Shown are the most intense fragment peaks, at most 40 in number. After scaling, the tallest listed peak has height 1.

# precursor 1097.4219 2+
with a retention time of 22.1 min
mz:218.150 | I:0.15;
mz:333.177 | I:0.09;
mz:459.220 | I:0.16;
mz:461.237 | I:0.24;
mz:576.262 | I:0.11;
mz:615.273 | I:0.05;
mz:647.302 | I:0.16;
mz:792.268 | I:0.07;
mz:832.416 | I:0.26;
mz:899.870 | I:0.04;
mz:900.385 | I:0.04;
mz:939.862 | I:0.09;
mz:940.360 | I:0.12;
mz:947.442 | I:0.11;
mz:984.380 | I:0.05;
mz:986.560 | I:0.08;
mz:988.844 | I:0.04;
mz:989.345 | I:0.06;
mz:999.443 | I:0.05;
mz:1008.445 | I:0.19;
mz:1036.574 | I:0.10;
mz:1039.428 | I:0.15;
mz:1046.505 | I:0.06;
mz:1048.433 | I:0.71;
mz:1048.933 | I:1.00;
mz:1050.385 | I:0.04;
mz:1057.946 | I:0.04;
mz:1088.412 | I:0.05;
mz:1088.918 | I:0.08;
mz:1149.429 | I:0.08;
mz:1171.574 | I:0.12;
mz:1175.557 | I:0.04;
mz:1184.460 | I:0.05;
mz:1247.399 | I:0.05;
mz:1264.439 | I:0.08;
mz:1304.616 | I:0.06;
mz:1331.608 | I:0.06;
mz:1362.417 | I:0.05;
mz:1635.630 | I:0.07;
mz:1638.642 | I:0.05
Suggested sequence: KGTGDC[+45.9877]S[+79.9663]DEEVDGKADGADAK
Certainty: probable
Runners-up: none
Molecular formula: C81H133N24O41PS2 | Error: +2.4 ppm | Bonds covered: 10 of 20 | Organism: Mus musculus
Assignments: 218.150 y2, 333.177 y3, 459.220 b5, 461.237 y5, 576.262 y6, 647.302 y7, 792.268 b8-H3PO4, 832.416 y9, 939.862 b19-H3PO4(2+), 940.360 b19-H3PO4(2+) isotope, 947.442 y10, 984.380 y20-H3PO4(2+), 988.844 b19(2+), 989.345 b19(2+) isotope, 1046.505 y11, 1048.433 p-H3PO4(2+), 1048.933 p-H3PO4(2+) isotope, 1088.412 p-H2O(2+), 1088.918 p-NH3(2+), 1149.429 b11-H3PO4, 1175.557 y12, 1247.399 b11, 1264.439 b12-H3PO4, 1362.417 b12, 1635.630 b16-H3PO4

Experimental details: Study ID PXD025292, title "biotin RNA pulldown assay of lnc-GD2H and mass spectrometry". The sample comes from Mus musculus. The study asks which proteins bind the long non-coding RNA lnc-GD2H in mouse C2C12 myoblasts. Biotinylated lnc-GD2H RNA made by in vitro transcription was incubated with C2C12 protein extract and pulled down with streptavidin beads. A gel band differing from the antisense control was excised for MS identification. The sample: strain: C2C12; material: myoblast cell protein extract; treatment: biotinylated lnc-GD2H RNA pulldown; extract: streptavidin RNA pulldown, excised gel band. Proteolytic enzyme: trypsin. The spectra were recorded on Q Exactive.